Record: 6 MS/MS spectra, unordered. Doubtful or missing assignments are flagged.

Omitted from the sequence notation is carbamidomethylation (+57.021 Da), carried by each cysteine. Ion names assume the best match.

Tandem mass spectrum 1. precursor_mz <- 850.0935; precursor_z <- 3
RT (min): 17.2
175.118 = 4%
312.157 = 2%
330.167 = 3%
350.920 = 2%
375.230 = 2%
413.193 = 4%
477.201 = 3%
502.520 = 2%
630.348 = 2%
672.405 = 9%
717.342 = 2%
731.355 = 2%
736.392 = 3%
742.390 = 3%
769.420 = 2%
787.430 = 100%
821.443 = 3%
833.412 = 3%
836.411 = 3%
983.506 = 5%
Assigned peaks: none made
Peptide matches: no peptide assigned
Neutral mass: 2547.259 Da

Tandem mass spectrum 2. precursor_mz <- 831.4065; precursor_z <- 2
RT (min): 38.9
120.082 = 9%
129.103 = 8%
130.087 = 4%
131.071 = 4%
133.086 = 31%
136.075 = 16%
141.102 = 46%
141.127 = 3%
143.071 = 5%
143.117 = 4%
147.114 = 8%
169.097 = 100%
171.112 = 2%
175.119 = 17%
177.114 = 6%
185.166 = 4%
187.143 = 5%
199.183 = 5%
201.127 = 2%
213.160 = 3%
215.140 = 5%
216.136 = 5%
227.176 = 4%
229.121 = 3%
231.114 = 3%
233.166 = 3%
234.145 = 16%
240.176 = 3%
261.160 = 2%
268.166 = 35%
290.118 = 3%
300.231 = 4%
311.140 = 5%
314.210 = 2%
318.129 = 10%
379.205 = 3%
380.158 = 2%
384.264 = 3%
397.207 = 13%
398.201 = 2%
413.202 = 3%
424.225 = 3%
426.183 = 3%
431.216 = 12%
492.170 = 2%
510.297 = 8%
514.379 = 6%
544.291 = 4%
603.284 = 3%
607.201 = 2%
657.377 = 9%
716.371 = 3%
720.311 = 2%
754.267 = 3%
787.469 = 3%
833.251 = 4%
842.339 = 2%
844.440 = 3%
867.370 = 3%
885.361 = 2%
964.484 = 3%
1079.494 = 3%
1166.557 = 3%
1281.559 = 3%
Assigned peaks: 147.114 y1 +K, 234.145 y2 +S, 397.207 y3 +Y, 510.297 y4 +I, 964.484 y8, 1079.494 y9 +D, 1166.557 y10 +S, 1281.559 y11 +D, 169.097 b2 +AP, 268.166 b3 +V, 129.103 y1-H2O, 130.087 y1-NH3, 216.136 y2-H2O, 379.205 y3-H2O, 141.102 a2, 185.166 internal-VL-CO, 213.160 internal-VL, 229.121 internal-LD, 233.166 internal-FI-CO, 261.160 internal-FI, 311.140 internal-YF, 424.225 internal-YFI, 120.082 imm F, 136.075 imm Y
Peptide matches:
  APVLDSDGSYFIYSK - high, 99%
Neutral mass: 1660.798 Da

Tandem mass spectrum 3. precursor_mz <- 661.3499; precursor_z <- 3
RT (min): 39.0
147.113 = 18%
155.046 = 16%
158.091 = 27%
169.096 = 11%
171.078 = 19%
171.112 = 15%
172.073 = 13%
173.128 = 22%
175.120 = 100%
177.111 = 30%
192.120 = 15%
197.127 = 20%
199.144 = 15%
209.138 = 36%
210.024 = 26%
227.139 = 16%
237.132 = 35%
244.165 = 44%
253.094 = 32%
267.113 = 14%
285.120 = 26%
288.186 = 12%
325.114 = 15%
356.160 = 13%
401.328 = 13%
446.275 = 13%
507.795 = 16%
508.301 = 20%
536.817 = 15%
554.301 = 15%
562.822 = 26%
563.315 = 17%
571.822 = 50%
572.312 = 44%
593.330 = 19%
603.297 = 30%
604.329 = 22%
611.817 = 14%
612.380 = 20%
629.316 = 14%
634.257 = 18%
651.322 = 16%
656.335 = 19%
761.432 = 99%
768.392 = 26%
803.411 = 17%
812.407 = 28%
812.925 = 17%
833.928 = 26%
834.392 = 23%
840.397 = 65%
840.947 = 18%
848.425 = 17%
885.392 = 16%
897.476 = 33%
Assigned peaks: 175.120 y1 +R, 446.275 y4 +SAI, 593.330 y5 +F, 761.432 y7 +PA, 507.795 y9++ +PR, 571.822 y10++ +Q, 604.329 y16+++, 172.073 b2 +GN, 285.120 b3 +P[Oxidation], 840.397 b8, 812.407 b15++, 158.091 y1-NH3, 562.822 y10-H2O++, 563.315 y10-NH3++, 840.947 y15-NH3++, 897.476 y16-NH3++, 155.046 b2-NH3, 267.113 b3-H2O, 325.114 b4-NH3, 651.322 b12-NH3++, 803.411 b15-H2O++, 169.096 internal-PA, 171.078 internal-P[Oxidation]G, 508.301 y9++ 13C
Peptide matches:
  GNP[Oxidation]GNIRDQPRPAFSAIR - fairly high, 85%
Neutral mass: 1981.028 Da

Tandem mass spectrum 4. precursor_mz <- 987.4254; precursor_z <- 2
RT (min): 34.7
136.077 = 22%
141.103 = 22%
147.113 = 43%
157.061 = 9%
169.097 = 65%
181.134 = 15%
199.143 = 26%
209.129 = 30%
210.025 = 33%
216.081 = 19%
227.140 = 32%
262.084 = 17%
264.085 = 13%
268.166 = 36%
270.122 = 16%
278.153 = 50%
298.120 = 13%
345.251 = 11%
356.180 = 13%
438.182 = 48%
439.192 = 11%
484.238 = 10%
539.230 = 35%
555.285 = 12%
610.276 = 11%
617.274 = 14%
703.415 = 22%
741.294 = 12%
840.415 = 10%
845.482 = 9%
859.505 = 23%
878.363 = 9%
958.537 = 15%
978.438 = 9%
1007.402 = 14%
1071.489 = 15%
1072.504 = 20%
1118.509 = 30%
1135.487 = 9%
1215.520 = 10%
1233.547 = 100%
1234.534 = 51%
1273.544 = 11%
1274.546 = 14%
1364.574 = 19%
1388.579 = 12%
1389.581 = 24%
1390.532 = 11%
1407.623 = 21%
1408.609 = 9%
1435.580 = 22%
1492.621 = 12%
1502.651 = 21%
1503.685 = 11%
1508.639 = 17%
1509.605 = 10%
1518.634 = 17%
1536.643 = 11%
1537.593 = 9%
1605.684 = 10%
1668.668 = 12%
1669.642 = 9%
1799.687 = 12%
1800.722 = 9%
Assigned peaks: 147.113 y1 +K, 278.153 y2 +M, 438.182 y3 +C, 539.230 y4 +T, 610.276 y5 +A, 227.140 b2 +[Acetyl]-LA, 356.180 b3 +E, 484.238 b4 +Q, 555.285 b5 +A, 840.415 b7 +ER, 1118.509 b9 +YD, 1233.547 b10 +D, 617.274 b10++, 1364.574 b11 +M, 1536.643 b13 +AT, 1800.722 y15-H2O, 209.129 b2-H2O, 1215.520 b10-H2O, 1518.634 b13-H2O, 199.143 a2, 262.084 internal-TC, 136.077 imm Y
Peptide matches:
  [Acetyl]-LAEQAERYDDMATCMK - fairly high, 90%
Neutral mass: 1972.836 Da

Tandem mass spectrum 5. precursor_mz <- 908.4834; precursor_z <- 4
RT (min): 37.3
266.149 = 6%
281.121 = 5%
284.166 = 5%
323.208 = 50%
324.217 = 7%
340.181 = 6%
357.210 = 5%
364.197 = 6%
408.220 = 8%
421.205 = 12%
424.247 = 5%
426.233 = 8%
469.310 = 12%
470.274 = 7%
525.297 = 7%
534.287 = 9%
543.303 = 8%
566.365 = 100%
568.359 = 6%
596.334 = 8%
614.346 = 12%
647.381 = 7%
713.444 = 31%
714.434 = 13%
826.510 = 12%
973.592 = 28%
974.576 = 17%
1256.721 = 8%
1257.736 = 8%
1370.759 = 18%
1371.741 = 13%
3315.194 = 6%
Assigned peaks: none made
Peptide matches: no confident match
Neutral mass: 3629.904 Da

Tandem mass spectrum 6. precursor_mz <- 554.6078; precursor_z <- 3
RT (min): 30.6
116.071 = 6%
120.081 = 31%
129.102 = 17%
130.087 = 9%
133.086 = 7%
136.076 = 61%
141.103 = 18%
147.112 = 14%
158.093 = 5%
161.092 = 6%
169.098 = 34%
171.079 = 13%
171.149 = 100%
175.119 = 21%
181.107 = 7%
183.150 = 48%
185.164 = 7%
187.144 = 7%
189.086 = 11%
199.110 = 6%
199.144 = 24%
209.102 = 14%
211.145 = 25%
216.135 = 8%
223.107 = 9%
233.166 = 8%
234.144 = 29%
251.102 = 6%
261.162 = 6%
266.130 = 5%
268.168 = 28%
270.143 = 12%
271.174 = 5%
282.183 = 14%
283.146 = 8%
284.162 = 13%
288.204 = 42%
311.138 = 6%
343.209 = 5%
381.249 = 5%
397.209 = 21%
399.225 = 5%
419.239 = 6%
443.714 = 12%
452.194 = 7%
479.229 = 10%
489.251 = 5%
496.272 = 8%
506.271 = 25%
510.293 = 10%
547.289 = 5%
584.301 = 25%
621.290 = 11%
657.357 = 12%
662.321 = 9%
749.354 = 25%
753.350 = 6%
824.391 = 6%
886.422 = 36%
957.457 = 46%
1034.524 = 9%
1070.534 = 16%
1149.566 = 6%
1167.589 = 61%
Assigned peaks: 147.112 y1 +K, 234.144 y2 +S, 397.209 y3 +Y, 199.110 y3++, 510.293 y4 +I, 657.357 y5 +F, 169.098 b2 +AP, 268.168 b3 +V, 381.249 b4 +L, 496.272 b5 +D, 129.102 y1-H2O, 130.087 y1-NH3, 216.135 y2-H2O, 824.391 b9-H2O, 141.103 a2, 120.081 imm F, 136.076 imm Y
Peptide matches:
  APVLDSDGSYFIYSK - high, 99%
Neutral mass: 1660.802 Da

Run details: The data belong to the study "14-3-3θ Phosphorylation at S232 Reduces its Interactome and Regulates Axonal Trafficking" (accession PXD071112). The biological source of the sample is Mus musculus. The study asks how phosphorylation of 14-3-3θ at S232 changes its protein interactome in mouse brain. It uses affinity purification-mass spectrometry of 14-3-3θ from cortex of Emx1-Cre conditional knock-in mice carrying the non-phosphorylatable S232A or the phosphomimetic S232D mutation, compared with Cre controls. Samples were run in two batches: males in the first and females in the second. Digestion: trypsin. Mass spectrometer LTQ Orbitrap Velos, fragmentation HCD.